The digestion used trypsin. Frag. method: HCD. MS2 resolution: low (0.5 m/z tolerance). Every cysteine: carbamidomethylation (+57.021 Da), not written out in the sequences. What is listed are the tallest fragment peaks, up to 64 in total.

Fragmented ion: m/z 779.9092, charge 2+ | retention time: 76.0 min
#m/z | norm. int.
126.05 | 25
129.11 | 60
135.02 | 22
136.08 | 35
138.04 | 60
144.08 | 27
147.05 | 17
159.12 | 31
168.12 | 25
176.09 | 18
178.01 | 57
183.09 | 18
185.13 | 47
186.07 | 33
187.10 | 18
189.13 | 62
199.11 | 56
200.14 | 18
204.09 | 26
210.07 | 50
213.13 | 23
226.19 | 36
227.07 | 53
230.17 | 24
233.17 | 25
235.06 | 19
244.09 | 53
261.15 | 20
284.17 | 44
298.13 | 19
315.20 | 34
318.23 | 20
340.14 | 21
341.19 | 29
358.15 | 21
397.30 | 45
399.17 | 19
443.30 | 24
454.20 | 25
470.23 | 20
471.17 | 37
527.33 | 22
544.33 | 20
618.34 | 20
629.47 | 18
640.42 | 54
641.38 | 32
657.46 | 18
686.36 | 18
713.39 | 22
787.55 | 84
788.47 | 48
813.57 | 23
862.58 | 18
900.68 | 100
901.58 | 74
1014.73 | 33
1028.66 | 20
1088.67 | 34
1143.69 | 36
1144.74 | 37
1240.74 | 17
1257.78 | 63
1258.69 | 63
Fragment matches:
| m/z | ion |
|---|---|
| 189.13 | y2 +VA |
| 244.09 | b2 +KD |
| 341.19 | b3 +P |
| 470.23 | b4 +E |
| 527.33 | b5 +G |
| 640.42 | b6 +L |
| 787.55 | b7 +F |
| 900.68 | b8 +L |
| 1028.66 | b9 +Q |
| 1143.69 | b10 +D |
| 1257.78 | b11 +N |
| 629.47 | b11^2 |
| 284.17 | y3-H2O |
| 226.19 | b2-H2O |
| 1240.74 | b11-NH3 |
| 788.47 | b7 13C |
| 901.58 | b8 13C |
| 1258.69 | b11 13C |
Call: KDPEGLFLQDNIVA
Certainty: very high
Alternative assignments: none found
Mods: none
Molecular formula: C70H111N17O23
Calculated monoisotopic mass: 1557.8039 Da
Explained intensity: 38%
Cleavages seen: 11 of 13
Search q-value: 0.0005
Precursor neutral mass: 1557.804 Da
Specificity: one end was not made by the enzyme